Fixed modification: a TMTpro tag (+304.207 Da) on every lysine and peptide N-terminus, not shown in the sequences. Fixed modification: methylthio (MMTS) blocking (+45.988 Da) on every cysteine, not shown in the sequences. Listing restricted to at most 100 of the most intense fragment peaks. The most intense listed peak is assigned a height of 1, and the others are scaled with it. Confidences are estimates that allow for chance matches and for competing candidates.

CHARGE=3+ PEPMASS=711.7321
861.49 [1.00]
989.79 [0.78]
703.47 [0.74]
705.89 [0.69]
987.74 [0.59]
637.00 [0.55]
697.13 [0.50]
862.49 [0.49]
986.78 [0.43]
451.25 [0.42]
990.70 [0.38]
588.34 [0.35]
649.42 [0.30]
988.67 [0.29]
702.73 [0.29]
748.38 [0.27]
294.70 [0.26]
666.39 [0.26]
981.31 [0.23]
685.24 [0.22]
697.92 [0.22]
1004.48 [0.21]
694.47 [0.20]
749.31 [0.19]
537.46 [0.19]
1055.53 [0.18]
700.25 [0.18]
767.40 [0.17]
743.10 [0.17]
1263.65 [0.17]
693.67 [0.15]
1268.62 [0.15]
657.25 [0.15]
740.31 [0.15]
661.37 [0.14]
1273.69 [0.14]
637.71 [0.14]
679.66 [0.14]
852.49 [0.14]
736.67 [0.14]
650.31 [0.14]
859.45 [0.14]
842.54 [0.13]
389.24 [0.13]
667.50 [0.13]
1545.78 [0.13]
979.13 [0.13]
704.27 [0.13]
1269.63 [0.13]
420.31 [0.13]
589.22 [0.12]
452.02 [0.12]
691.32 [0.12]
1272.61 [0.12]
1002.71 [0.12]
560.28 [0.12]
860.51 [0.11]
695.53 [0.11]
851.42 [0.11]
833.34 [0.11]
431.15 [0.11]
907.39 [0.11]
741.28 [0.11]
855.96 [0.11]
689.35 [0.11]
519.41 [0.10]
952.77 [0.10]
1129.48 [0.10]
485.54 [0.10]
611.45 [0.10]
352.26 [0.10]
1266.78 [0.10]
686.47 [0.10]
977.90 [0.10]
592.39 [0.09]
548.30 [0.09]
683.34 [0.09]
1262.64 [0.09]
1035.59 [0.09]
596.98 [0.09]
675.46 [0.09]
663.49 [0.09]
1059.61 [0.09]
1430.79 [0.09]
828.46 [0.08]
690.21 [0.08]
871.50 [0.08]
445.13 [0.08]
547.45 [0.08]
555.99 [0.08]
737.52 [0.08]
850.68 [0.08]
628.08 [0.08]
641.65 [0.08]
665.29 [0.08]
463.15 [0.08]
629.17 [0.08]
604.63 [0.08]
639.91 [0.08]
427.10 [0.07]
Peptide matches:
1. TQDVLPTSQGVDHK	0.99
Mass error: +1.0 ppm; Bond coverage: 10 of 13; Organism: Homo sapiens
Explained peaks: 451.25 -> y1, 588.34 -> y2, 589.22 -> y2 M+1, 637.00 -> y9²⁺, 649.42 -> b3, 650.31 -> b3 M+1, 666.39 -> b10²⁺, 693.67 -> y10²⁺, 703.47 -> y3, 705.89 -> precursor-H2O³⁺, 743.10 -> y11²⁺, 748.38 -> b4, 859.45 -> y5, 861.49 -> b5, 862.49 -> b5 M+1, 987.74 -> y6, 988.67 -> y6 M+1, 1059.61 -> b7, 1272.61 -> y9, 1430.79 -> b11, 1545.78 -> b12

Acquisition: The sample was prepared from Homo sapiens. Conditions of this sample: strain: neuroblastoma cell line expressing inducible ALK-BirA*; material: cells; extract: streptavidin pull-down of biotinylated proteins. Protease: trypsin. The peptide ions were fragmented by CID; the mass spectrometer was Orbitrap Fusion Lumos. MS2 resolution: low (0.5 m/z tolerance).